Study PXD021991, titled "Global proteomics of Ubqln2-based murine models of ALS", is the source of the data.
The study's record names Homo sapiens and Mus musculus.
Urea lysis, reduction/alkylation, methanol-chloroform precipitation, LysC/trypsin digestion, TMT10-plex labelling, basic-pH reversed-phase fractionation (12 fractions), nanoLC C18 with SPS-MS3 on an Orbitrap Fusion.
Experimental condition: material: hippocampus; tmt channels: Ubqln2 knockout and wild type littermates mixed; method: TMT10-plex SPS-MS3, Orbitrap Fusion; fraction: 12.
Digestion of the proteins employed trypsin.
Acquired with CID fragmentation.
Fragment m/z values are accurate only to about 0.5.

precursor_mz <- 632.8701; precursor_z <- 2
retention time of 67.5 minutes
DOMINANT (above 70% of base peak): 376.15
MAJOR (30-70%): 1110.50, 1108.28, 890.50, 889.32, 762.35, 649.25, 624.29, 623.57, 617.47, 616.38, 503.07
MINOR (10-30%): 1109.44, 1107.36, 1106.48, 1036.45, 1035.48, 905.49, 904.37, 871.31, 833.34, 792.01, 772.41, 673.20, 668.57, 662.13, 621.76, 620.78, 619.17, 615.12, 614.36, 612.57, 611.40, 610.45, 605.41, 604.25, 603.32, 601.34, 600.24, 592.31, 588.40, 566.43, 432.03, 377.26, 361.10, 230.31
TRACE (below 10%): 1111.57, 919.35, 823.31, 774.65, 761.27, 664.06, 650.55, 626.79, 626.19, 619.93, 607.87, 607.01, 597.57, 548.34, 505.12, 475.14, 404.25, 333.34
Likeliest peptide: (+229.16)-MAALGTDK(+229.16)
Confidence in the match: about even
Other contenders: (+229.16)-MAAIGTDK(+229.16) [about even]
These differ only by I and L, which have the same mass.
Observed mass: 1263.726 Da
Fragment annotation (top candidate): b1 at 361.10 | y1 at 376.15 | y1 iso1 at 377.26 | a2 at 404.25 | b2 at 432.03 | a3 at 475.14 | b3 at 503.07 | y3 at 592.31 | b4 at 616.38 | parent-H2O^2 at 623.57 | y4 at 649.25 | b5 at 673.20 | y5 at 762.35 | y6 at 833.34 | b7-H2O at 871.31 | b7 at 889.32 | b7 iso1 at 890.50 | y7 at 904.37 | y7 iso1 at 905.49